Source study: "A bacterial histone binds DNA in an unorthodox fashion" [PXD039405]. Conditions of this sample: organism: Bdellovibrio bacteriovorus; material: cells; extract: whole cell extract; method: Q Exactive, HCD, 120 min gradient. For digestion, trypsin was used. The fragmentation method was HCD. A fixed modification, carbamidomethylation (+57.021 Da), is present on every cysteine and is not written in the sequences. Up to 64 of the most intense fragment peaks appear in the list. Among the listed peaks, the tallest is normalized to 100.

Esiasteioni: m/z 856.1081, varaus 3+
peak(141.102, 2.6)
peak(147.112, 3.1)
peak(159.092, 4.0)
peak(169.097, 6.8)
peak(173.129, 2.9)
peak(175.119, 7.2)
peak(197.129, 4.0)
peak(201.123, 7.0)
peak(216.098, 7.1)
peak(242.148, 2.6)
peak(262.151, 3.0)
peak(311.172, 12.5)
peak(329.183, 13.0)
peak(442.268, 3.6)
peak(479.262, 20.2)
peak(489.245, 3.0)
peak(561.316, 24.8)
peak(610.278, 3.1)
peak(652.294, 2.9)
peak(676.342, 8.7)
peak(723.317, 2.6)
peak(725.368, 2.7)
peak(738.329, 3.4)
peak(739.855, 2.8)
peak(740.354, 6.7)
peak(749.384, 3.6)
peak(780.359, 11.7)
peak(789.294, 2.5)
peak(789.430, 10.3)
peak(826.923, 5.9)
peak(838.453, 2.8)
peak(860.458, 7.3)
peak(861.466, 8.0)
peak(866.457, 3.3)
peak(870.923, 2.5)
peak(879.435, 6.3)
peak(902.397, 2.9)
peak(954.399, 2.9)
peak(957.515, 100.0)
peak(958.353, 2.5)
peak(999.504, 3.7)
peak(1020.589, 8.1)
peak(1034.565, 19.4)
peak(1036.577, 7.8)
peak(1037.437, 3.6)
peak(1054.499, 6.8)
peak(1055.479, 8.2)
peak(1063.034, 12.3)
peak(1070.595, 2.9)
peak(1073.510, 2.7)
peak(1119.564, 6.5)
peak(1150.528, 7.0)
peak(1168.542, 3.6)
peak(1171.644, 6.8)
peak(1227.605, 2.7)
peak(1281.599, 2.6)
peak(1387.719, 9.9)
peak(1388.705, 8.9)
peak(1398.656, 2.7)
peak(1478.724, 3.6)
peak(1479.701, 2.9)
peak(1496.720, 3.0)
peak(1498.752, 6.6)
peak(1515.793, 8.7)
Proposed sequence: LSQIGAWASHQSETIPALDWLSR
Probability correct: 99%
PTMs: none
Error: +1.9 ppm
Bond coverage: 15 of 22
Species: Bdellovibrio bacteriovorus
Order not fixed by the main ion series: L1-S2, G5-S9, S12-E13, W20-L21
Fragment matches:
ion	m/z
PA-CO internal	141.102
Imm-W	159.092
PA internal	169.097
a2	173.129
y1	175.119
b2	201.123
SQ internal	216.098
QI internal	242.148
y2	262.151
b3-H2O	311.172
b3	329.183
b4	442.268
y8++	479.262
y4	561.316
y5	676.342
b14-H2O++	739.855
b14-NH3++	740.354
y13-H2O++	749.384
y6	789.430
y14++	826.923
y7	860.458
y7 M+1	861.466
y8	957.515
y19-NH3++	1054.499
y19++	1063.034
y9	1070.595
y20++	1119.564
y10	1171.644
y12	1387.719
b14-H2O	1478.724
b14-NH3	1479.701
b14	1496.720
y13-NH3	1498.752
y13	1515.793